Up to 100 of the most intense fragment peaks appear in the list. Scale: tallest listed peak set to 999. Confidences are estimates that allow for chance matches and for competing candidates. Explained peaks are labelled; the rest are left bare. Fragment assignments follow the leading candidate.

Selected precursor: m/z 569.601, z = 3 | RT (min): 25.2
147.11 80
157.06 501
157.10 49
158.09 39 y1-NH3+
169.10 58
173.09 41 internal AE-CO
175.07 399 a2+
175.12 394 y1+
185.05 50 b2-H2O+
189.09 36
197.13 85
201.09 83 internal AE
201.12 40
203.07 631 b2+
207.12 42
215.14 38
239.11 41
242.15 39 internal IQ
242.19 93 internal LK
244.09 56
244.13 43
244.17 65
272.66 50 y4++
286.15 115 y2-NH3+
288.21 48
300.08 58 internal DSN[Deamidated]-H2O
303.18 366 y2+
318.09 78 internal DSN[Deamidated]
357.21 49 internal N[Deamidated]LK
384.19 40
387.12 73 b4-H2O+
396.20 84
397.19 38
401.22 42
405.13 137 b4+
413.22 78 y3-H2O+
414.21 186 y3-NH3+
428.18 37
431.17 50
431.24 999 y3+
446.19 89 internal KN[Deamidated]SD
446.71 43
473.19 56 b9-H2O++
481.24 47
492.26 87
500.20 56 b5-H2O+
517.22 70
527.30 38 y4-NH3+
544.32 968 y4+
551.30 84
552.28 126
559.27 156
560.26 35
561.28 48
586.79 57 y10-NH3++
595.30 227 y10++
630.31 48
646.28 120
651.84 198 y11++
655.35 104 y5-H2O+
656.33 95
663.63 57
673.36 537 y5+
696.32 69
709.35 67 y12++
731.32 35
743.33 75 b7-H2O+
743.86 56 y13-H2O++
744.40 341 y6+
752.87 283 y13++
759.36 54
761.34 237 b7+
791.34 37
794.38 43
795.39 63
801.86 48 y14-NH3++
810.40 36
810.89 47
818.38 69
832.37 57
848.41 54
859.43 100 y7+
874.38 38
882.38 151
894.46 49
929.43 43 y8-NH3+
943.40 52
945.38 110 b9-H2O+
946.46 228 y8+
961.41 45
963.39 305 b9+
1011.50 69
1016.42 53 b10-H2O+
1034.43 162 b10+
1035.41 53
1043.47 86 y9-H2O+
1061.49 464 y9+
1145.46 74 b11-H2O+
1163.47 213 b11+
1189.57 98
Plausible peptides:
#1 SDSN[Deamidated]LKN[Deamidated]SDAEIQQR (99%)
Formula: C67H111N21O31
Calculated mass: 1705.7755 Da
Matched intensity: 72%
Cleavages seen: 13 of 14
Observed mass: 1705.781 Da

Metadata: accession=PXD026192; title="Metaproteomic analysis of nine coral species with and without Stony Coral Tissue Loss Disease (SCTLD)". Conditions of this sample: organism: Pseudodiploria clivosa; material: coral nubbin (tissue with skeleton). The protease used was trypsin. Tandem mass spectra were obtained on Orbitrap Fusion Lumos.